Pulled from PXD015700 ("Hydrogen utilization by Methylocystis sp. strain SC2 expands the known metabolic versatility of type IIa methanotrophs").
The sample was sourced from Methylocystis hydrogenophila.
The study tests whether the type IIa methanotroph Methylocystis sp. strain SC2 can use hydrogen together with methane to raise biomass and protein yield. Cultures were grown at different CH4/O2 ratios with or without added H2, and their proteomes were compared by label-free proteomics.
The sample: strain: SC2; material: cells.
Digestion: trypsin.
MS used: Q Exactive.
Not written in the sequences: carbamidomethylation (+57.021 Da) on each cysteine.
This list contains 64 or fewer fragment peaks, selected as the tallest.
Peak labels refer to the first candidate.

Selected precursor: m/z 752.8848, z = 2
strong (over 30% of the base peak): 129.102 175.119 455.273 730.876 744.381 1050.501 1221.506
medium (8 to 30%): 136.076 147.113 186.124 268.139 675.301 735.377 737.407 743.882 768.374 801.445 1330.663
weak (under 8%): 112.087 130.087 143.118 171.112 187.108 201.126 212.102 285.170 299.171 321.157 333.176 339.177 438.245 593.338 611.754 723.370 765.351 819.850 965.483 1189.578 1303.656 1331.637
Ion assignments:
1050.501 y(9)
175.119 y(1)
455.273 b(4)
744.381 precursor-NH3(2+)
743.882 precursor-H2O(2+)
1330.663 b(12)
136.076 imm Y
737.407 b(7)
768.374 y(6)
171.112 b(2)
321.157 y(2)-NH3
299.171 b(3)
1189.578 y(10)-NH3
212.102 internal-PN
438.245 b(4)-NH3
965.483 b(9)
112.087 imm R-NH3
143.118 a(2)
Proposed sequence: VAQRPNAPMTTYR
How sure: 98%
PTMs: none
Chemical formula: C64H105N21O19S
Theoretical neutral mass: 1503.7616 Da
Precursor error: -4.4 ppm
Share of listed intensity explained: 55%
Bonds covered: 6 of 12
Neutral mass: 1503.755 Da